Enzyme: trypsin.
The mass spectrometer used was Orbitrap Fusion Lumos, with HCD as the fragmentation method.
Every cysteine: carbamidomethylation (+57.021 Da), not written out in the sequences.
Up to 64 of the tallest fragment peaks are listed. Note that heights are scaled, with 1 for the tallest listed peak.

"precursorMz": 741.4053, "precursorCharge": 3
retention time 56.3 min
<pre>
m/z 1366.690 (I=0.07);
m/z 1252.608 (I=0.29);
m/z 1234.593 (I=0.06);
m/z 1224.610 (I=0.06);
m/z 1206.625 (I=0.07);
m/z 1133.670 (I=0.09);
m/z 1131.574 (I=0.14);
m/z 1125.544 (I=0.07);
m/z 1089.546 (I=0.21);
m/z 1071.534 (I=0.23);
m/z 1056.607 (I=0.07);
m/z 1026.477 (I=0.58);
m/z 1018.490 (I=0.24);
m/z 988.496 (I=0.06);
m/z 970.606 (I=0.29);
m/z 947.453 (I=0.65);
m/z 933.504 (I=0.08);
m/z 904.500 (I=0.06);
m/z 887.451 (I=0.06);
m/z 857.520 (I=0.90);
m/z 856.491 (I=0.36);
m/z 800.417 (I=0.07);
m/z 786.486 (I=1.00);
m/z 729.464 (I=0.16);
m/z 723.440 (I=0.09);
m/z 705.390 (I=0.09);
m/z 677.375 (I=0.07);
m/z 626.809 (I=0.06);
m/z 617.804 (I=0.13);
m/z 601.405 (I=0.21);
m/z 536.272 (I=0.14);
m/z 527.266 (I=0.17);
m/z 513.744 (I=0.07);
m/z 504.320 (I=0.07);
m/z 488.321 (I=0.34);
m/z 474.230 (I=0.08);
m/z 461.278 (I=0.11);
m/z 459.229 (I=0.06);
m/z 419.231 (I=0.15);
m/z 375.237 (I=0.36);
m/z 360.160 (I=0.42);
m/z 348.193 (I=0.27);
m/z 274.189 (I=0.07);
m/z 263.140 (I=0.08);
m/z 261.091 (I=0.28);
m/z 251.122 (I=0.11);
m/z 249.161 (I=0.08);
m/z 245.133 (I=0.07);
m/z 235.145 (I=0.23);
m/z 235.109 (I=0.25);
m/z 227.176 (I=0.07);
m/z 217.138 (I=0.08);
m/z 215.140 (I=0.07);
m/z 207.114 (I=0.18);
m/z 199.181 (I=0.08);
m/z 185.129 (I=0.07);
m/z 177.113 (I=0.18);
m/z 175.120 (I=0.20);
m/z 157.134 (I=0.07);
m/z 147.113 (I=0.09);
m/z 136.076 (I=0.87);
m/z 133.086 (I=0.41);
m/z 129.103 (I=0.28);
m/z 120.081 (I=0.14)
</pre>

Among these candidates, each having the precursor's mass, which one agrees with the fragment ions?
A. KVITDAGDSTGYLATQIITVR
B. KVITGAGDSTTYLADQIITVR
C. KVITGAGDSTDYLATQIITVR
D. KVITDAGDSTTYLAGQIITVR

Option D: KVITDAGDSTTYLAGQIITVR. Series b and y, matched ions: 9 for A, 6 for B, 6 for C and 16 for D.

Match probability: 99%
Annotation: 136.076 -> imm(Y), 157.134 -> int(LA-CO), 175.120 -> y1, 185.129 -> int(LA), 199.181 -> int(II-CO), 215.140 -> int(IT), 227.176 -> int(II), 274.189 -> y2, 348.193 -> int(YLA), 375.237 -> y3, 488.321 -> y4, 536.272 -> b11-H2O(2+), 601.405 -> y5, 617.804 -> b12-H2O(2+), 626.809 -> b12(2+), 729.464 -> y6, 786.486 -> y7, 800.417 -> b8, 857.520 -> y8, 887.451 -> b9, 970.606 -> y9, 988.496 -> b10, 1071.534 -> b11-H2O, 1089.546 -> b11, 1133.670 -> y10, 1224.610 -> a12, 1234.593 -> b12-H2O, 1252.608 -> b12